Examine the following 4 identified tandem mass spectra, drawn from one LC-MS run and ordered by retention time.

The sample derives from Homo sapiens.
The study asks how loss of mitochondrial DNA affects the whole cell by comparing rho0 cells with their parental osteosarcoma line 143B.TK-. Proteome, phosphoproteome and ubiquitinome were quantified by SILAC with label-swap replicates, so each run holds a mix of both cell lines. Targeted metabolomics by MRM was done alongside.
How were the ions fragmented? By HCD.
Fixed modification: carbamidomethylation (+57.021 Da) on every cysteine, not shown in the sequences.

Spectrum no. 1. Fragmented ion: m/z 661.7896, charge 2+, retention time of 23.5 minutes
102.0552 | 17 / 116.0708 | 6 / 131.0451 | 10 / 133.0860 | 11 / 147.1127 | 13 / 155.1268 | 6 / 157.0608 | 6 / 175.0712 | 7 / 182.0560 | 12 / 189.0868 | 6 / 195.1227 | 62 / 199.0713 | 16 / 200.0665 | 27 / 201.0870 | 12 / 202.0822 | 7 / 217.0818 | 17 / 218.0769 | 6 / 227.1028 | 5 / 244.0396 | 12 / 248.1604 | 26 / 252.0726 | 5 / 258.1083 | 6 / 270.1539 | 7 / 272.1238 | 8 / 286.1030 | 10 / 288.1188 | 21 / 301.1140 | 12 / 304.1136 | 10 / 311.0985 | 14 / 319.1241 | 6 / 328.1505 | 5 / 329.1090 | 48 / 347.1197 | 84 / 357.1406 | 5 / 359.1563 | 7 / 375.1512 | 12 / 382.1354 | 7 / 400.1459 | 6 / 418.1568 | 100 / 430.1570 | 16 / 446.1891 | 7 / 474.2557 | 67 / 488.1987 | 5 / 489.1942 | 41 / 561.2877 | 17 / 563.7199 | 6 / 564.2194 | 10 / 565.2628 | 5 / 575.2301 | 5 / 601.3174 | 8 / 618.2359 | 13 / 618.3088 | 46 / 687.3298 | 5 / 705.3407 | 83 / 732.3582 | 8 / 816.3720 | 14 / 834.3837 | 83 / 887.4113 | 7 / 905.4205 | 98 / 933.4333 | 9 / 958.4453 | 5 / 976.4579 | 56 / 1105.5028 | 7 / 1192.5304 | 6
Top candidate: (+43.01)-SSEAAESGSPETK (0.99)
Explained intensity: 77% | Cleavages seen: 11 of 12 | Source protein: Small ribosomal subunit protein mS22 (MRPS22, P82650)
Labelled peaks:
147.1127: y1
248.1604: y2
474.2557: y4
561.2877: y5
618.3088: y6
705.3407: y7
834.3837: y8
905.4205: y9
976.4579: y10
1105.5028: y11
1192.5304: y12
131.0451: b1
218.0769: b2
347.1197: b3
418.1568: b4
489.1942: b5
618.2359: b6
687.3298: y7-H2O
816.3720: y8-H2O
887.4113: y9-H2O
958.4453: y10-H2O
200.0665: b2-H2O
329.1090: b3-H2O
400.1459: b4-H2O
319.1241: a3
189.0868: internal SE-CO
199.0713: internal SE-H2O
201.0870: internal EA
217.0818: internal SE
227.1028: internal PE
272.1238: internal EAA
288.1188: internal SEA
328.1505: internal PET
359.1563: internal SEAA
102.0552: immonium E

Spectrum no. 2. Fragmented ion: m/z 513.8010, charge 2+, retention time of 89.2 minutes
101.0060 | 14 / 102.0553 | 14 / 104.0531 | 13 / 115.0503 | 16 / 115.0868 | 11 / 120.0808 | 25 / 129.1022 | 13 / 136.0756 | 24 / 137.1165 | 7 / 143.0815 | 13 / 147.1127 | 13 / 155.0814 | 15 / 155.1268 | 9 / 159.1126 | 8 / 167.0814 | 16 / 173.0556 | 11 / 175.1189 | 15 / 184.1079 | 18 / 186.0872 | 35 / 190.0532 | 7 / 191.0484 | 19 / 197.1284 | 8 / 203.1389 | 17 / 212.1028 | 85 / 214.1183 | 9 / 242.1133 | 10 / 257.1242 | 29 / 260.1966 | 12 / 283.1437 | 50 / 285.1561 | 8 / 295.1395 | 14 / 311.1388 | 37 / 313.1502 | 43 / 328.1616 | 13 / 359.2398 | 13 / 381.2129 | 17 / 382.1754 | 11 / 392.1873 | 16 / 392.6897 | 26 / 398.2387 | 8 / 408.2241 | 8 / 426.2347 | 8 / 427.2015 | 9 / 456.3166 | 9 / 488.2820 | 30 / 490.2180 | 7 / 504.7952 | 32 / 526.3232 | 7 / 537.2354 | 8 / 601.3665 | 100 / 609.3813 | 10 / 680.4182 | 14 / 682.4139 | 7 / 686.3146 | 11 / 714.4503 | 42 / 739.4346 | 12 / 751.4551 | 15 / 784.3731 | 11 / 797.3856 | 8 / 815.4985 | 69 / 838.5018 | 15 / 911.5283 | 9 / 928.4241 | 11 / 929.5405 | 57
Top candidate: PNTLIERAL (0.99)
Explained intensity: 46% | Cleavages seen: 7 of 8
Labelled peaks:
203.1389: y2
359.2398: y3
488.2820: y4
601.3665: y5
714.4503: y6
815.4985: y7
929.5405: y8
212.1028: b2
313.1502: b3
426.2347: b4
911.5283: y8-H2O
295.1395: b3-H2O
408.2241: b4-H2O
184.1079: a2
285.1561: a3
398.2387: a4
504.7952: p-H2O++
102.0553: immonium E

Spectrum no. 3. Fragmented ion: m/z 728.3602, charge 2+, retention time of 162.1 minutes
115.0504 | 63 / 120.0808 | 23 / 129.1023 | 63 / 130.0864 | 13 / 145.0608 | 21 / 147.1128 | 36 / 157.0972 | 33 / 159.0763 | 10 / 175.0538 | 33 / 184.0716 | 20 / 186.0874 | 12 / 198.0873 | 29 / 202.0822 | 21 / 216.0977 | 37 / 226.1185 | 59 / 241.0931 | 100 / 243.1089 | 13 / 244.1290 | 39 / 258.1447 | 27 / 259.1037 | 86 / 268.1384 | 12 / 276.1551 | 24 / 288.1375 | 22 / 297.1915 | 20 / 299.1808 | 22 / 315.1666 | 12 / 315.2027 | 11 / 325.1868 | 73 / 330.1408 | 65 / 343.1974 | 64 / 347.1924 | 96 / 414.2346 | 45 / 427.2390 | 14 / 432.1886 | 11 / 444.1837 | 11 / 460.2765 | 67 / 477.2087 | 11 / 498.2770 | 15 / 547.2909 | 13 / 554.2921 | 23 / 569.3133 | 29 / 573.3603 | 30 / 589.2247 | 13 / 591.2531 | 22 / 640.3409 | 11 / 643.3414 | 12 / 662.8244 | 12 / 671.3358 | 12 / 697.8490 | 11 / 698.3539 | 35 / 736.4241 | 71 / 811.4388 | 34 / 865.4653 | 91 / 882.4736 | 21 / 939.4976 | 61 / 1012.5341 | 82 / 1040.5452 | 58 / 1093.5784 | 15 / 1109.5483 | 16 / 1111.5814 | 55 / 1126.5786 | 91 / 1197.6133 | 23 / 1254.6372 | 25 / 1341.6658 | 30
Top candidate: (+43.01)-ASGANFEYIIAEK (0.99)
Explained intensity: 59% | Cleavages seen: 12 of 12 | Source protein: Enoyl-CoA hydratase, mitochondrial (ECHS1, P30084)
Labelled peaks:
147.1128: y1
276.1551: y2
347.1924: y3
460.2765: y4
573.3603: y5
736.4241: y6
865.4653: y7
1012.5341: y8
1126.5786: y9
1197.6133: y10
1254.6372: y11
1341.6658: y12
671.3358: y12++
115.0504: b1
202.0822: b2
259.1037: b3
330.1408: b4
444.1837: b5
591.2531: b6
129.1023: y1-H2O
130.0864: y1-NH3
258.1447: y2-H2O
662.8244: y12-NH3++
184.0716: b2-H2O
241.0931: b3-H2O
145.0608: internal SG
186.0874: internal AN
198.0873: internal SGA-H2O
216.0977: internal SGA
243.1089: internal GAN
120.0808: immonium F

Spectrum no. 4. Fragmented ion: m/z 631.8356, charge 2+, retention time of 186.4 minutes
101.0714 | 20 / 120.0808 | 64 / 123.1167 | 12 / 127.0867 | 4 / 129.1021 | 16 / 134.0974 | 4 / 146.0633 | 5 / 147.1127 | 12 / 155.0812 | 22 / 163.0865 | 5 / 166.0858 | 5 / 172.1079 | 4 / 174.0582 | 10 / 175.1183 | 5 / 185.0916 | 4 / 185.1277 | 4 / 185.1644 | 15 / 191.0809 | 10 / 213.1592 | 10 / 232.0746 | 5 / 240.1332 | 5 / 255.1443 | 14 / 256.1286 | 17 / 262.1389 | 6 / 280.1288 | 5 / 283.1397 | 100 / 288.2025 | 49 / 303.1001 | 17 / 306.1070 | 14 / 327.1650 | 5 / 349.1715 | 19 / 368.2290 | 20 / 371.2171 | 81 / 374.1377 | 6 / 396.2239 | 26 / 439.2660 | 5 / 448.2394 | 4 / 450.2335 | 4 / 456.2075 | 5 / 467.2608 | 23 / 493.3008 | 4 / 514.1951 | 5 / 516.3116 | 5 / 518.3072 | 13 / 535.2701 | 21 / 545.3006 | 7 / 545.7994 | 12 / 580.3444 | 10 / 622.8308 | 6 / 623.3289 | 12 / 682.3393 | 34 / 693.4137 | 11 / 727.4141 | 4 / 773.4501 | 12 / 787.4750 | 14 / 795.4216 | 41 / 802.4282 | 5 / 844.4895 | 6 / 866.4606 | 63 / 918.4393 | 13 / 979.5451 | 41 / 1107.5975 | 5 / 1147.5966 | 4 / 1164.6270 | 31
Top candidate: PGQLALFSVSDK isolated at M+1 (0.90)
Explained intensity: 63% | Cleavages seen: 11 of 11 | Source protein: Bifunctional purine biosynthesis protein ATIC (ATIC, P31939)
Labelled peaks:
147.1127: y1
262.1389: y2
349.1715: y3
448.2394: y4
535.2701: y5
682.3393: y6
795.4216: y7
866.4606: y8
979.5451: y9
1107.5975: y10
1164.6270: y11
155.0812: b2
283.1397: b3
396.2239: b4
467.2608: b5
580.3444: b6
727.4141: b7
129.1021: y1-H2O
545.3006: y10-H2O++
1147.5966: y11-NH3
450.2335: b5-NH3
127.0867: a2
255.1443: a3
368.2290: a4
439.2660: a5
622.8308: p-NH3++
185.1277: internal LA
101.0714: immonium Q
120.0808: immonium F
545.7994: y10-H2O++ 13C
623.3289: p-NH3++ 13C